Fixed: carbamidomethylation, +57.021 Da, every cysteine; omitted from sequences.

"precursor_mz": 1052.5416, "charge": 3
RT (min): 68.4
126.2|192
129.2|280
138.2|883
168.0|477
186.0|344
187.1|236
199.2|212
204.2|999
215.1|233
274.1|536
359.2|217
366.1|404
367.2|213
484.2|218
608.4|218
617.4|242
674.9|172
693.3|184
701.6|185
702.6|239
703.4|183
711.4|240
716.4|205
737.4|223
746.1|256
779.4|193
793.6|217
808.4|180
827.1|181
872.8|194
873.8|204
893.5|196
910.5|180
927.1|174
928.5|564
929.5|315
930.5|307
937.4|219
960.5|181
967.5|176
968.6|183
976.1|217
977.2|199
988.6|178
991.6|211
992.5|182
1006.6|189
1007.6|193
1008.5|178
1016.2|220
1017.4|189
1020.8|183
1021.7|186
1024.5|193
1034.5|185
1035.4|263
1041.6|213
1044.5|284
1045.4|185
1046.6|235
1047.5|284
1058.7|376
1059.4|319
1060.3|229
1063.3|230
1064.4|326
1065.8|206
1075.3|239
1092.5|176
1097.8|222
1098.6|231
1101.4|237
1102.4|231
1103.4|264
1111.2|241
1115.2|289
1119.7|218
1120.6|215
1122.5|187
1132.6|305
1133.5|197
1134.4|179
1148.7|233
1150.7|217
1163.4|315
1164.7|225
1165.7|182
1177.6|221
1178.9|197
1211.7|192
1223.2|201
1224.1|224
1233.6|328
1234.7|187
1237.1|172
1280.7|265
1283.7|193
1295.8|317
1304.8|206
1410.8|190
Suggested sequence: KVPEEQPPNTLIGSLAADYGFPDVGHLYK (99%)
Mods: none | Elemental formula: C145H219N35O44 | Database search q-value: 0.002 | Source protein: Protocadherin-1 (PCDH1, Q08174) | Residues: 63-91 | Neutral mass: 3154.603 Da | Order not shown by the fragments: K1-Q6, P8-L11, I12-G13, L15-A17, G20-F21, G25-K29
What each peak is: 617.4 y5, 716.4 y6, 928.5 y8, 1132.6 y10, 1295.8 y11, 1410.8 y12, 1223.2 y23 2+, 711.4 b6, 808.4 b7, 1233.6 b11, 702.6 b13 2+, 746.1 b14 2+, 873.8 b17 2+, 1163.4 b22 2+, 910.5 y8-H2O, 1046.6 prec-H2O 3+, 929.5 y8 isotope, 1133.5 y10 isotope, 1234.7 b11 isotope

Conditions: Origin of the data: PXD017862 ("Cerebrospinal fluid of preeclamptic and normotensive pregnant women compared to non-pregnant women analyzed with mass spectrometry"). organism=Homo sapiens. CSF (1 mL) taken before anesthetic administration, centrifuged within one hour, stored at -80 °C; label-free LC-MS/MS on an Orbitrap Fusion Lumos. Sample conditions: material: cerebrospinal fluid. For digestion, trypsin was used. The spectra come from Orbitrap Fusion Lumos, and fragmentation was by HCD. Fragment tolerance: 0.5 m/z.